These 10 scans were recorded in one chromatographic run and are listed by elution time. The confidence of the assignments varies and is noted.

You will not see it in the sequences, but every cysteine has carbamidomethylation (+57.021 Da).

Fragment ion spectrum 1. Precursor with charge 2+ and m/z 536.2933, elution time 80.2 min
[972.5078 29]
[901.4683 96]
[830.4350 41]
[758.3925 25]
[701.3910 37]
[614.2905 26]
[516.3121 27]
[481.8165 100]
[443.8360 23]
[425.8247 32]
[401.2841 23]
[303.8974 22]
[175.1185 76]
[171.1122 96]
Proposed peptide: none found

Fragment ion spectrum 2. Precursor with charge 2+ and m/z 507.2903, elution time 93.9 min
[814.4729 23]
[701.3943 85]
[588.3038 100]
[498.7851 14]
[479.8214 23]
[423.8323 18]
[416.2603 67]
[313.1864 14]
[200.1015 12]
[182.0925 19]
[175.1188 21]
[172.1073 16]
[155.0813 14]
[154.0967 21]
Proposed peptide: AQLELGQVR (60%) or none of these (40%)
Ions assigned:
[814.4729 23] y7
[701.3943 85] y6
[588.3038 100] none
[498.7851 14] prec-NH3++
[479.8214 23] none
[423.8323 18] none
[416.2603 67] none
[313.1864 14] b3
[200.1015 12] b2
[182.0925 19] b2-H2O
[175.1188 21] y1
[172.1073 16] a2
[155.0813 14] none
[154.0967 21] none

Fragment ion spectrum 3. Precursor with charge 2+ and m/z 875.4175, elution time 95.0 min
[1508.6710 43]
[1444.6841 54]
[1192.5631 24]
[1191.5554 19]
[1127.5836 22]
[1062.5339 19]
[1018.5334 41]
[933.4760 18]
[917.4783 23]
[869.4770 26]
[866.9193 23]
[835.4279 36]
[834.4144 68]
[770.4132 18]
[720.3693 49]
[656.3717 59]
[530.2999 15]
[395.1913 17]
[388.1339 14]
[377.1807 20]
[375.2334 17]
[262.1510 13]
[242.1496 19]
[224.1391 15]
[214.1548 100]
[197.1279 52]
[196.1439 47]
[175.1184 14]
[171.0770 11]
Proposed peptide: QISTEEEVNPM[+31.9898]TLAR (85%) or none of these (15%)
Ions assigned:
[1508.6710 43] y13
[1444.6841 54] none
[1192.5631 24] y10 isotope
[1191.5554 19] y10
[1127.5836 22] none
[1062.5339 19] y9
[1018.5334 41] none
[933.4760 18] y8
[917.4783 23] none
[869.4770 26] none
[866.9193 23] prec-NH3++
[835.4279 36] none
[834.4144 68] y7
[770.4132 18] none
[720.3693 49] y6
[656.3717 59] none
[530.2999 15] none
[395.1913 17] none
[388.1339 14] internal EEE
[377.1807 20] none
[375.2334 17] none
[262.1510 13] none
[242.1496 19] b2
[224.1391 15] b2-H2O
[214.1548 100] a2
[197.1279 52] none
[196.1439 47] none
[175.1184 14] y1
[171.0770 11] none

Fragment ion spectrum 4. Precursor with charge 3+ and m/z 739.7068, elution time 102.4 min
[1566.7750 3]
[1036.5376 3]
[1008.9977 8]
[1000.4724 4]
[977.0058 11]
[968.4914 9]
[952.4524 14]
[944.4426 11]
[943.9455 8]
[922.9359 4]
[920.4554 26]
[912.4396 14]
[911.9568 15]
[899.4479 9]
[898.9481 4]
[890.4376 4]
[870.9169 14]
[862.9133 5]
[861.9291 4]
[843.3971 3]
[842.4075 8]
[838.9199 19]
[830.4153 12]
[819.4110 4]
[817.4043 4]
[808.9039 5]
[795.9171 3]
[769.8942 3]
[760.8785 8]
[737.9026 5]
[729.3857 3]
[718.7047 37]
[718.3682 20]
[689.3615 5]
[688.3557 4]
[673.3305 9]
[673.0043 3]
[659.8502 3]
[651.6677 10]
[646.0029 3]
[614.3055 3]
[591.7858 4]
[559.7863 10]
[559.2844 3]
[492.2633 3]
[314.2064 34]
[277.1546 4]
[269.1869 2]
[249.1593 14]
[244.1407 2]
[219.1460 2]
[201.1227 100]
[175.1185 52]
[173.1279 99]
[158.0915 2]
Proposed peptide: SLLYSDITRPGGNM[+15.9949]YTTRR (40%) or SLLYSDVTRP[+15.9949]GGNMYTTR[+14.0157]R (25%) or SLLYSDVTRPGGNM[+15.9949]YTTR[+14.0157]R (15%) or none of these (20%)
Ions assigned for the first candidate:
[1566.7750 3] none
[1036.5376 3] none
[1008.9977 8] y17++
[1000.4724 4] none
[977.0058 11] none
[968.4914 9] none
[952.4524 14] y16++
[944.4426 11] b17++ isotope
[943.9455 8] b17++
[922.9359 4] none
[920.4554 26] y16-CH4SO++
[912.4396 14] none
[911.9568 15] none
[899.4479 9] none
[898.9481 4] none
[890.4376 4] none
[870.9169 14] y15++
[862.9133 5] none
[861.9291 4] none
[843.3971 3] none
[842.4075 8] none
[838.9199 19] y15-CH4SO++
[830.4153 12] none
[819.4110 4] none
[817.4043 4] none
[808.9039 5] none
[795.9171 3] none
[769.8942 3] y13++
[760.8785 8] none
[737.9026 5] none
[729.3857 3] none
[718.7047 37] prec-CH4SO+++ isotope
[718.3682 20] prec-CH4SO+++
[689.3615 5] none
[688.3557 4] none
[673.3305 9] none
[673.0043 3] y17+++
[659.8502 3] none
[651.6677 10] none
[646.0029 3] none
[614.3055 3] none
[591.7858 4] none
[559.7863 10] none
[559.2844 3] none
[492.2633 3] none
[314.2064 34] b3
[277.1546 4] internal LY
[269.1869 2] none
[249.1593 14] internal LY-CO
[244.1407 2] none
[219.1460 2] none
[201.1227 100] b2
[175.1185 52] y1
[173.1279 99] a2
[158.0915 2] y1-NH3

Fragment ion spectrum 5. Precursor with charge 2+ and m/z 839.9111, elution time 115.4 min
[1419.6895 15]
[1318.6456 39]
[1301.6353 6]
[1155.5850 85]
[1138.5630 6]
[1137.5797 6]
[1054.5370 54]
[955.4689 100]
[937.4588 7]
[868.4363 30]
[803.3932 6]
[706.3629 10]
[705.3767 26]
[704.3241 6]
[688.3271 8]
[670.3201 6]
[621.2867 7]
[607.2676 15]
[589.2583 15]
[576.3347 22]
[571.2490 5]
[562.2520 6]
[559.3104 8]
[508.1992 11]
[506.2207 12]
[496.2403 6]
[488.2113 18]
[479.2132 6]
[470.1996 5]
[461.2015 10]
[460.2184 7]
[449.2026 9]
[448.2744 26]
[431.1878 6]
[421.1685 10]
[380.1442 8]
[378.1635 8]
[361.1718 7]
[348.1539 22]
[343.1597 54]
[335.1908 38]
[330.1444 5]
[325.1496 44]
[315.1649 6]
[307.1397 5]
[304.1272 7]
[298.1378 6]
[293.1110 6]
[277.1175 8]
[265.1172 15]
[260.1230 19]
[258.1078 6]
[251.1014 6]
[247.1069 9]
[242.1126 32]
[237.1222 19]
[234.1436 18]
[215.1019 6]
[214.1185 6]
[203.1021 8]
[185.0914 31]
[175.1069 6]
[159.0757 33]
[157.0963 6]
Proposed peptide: no peptide assigned

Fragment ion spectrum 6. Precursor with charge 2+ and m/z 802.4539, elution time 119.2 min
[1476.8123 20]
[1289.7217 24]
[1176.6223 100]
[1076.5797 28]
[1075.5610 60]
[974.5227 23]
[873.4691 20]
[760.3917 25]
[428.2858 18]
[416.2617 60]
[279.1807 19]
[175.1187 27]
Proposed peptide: KSVLTTTIASAD[+14.0157]LGGR (25%) or KSVLTTTIASADLGGR[+14.0157] (10%) or none of these (65%)
The peaks do not settle the modification site.
Ions assigned for the first candidate:
[1476.8123 20] none
[1289.7217 24] y13
[1176.6223 100] y12
[1076.5797 28] none
[1075.5610 60] y11
[974.5227 23] y10
[873.4691 20] y9
[760.3917 25] y8
[428.2858 18] b4
[416.2617 60] none
[279.1807 19] none
[175.1187 27] y1

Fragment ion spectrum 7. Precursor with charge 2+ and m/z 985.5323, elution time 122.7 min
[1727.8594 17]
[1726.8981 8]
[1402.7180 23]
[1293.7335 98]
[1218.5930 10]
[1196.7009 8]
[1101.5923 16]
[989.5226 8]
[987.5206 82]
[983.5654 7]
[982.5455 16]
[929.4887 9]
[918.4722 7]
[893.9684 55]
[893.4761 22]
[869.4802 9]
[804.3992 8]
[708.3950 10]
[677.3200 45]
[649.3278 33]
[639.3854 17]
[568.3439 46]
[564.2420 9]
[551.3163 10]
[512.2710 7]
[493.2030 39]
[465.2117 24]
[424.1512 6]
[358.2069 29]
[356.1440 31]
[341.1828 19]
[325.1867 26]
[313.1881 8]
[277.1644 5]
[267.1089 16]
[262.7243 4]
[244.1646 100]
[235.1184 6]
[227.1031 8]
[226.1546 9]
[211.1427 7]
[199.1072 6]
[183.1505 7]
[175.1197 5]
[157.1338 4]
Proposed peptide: VAPEE[+14.0157]HPTLLTEAPLNPK (15%) or VAPE[+14.0157]EHPTLLTEAPLNPK (15%) or none of these (70%)
The peaks do not settle the modification site.
Ions assigned for the first candidate:
[1727.8594 17] none
[1726.8981 8] b16
[1402.7180 23] b13
[1293.7335 98] y12
[1218.5930 10] none
[1196.7009 8] y11
[1101.5923 16] b10
[989.5226 8] none
[987.5206 82] none
[983.5654 7] none
[982.5455 16] y9
[929.4887 9] none
[918.4722 7] none
[893.9684 55] none
[893.4761 22] none
[869.4802 9] y8
[804.3992 8] none
[708.3950 10] none
[677.3200 45] b6
[649.3278 33] a6
[639.3854 17] y6
[568.3439 46] y5
[564.2420 9] none
[551.3163 10] y5-NH3
[512.2710 7] none
[493.2030 39] none
[465.2117 24] none
[424.1512 6] none
[358.2069 29] y3
[356.1440 31] none
[341.1828 19] y3-NH3
[325.1867 26] internal PLN
[313.1881 8] none
[277.1644 5] none
[267.1089 16] none
[262.7243 4] none
[244.1646 100] y2
[235.1184 6] internal HP
[227.1031 8] internal PE
[226.1546 9] y2-H2O
[211.1427 7] internal PL
[199.1072 6] internal PT
[183.1505 7] internal PL-CO
[175.1197 5] none
[157.1338 4] none

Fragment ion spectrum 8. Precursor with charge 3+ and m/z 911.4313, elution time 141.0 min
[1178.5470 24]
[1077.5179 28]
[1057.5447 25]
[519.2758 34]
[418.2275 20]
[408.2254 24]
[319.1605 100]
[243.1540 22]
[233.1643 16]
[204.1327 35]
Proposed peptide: YDSM[+15.9949]LGTLKDVDISTDENSITVN[+0.9840]GK (90%)
Ions assigned:
[1178.5470 24] y11
[1077.5179 28] none
[1057.5447 25] none
[519.2758 34] y5
[418.2275 20] y4
[408.2254 24] none
[319.1605 100] y3
[243.1540 22] none
[233.1643 16] none
[204.1327 35] y2

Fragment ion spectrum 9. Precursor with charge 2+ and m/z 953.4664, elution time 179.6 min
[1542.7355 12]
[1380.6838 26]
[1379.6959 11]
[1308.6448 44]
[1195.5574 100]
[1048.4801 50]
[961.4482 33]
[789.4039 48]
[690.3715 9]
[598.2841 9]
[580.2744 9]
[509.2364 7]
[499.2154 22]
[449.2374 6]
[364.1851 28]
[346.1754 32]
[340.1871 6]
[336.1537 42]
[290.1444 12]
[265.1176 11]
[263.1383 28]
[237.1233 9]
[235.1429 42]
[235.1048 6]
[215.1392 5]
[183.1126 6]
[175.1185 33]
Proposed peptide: none found

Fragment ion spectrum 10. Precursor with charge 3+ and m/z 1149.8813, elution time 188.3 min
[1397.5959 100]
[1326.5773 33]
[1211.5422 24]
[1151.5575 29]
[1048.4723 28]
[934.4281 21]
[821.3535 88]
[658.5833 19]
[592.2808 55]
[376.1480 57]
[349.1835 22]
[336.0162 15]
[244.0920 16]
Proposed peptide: ITNE[+14.0157]EIGFETTPYD[+14.0157]VSLIADYNIGGDGWSSR (5%) or ITNEE[+14.0157]IGFETTPYD[+14.0157]VSLIADYNIGGDGWSSR (5%) or ITNEEIGFE[+14.0157]TTPYD[+14.0157]VSLIADYNIGGDGWSSR (5%) or ITNE[+14.0157]E[+14.0157]IGFETTPYDVSLIADYNIGGDGWSSR (5%) or none of these (80%)
The peaks do not settle the modification site.
Ions assigned for the first candidate:
[1397.5959 100] y13
[1326.5773 33] y12
[1211.5422 24] y11
[1151.5575 29] none
[1048.4723 28] y10
[934.4281 21] y9
[821.3535 88] y8
[658.5833 19] none
[592.2808 55] y5
[376.1480 57] none
[349.1835 22] y3
[336.0162 15] none
[244.0920 16] none

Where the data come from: The sample: organism: Trichodesmium; material: colonies of mixed morphology; setting: open ocean surface, subtropical Atlantic; extract: SDS protein extract, tryptic digest. The proteins underwent trypsin digestion. Data were collected on Q Exactive HF.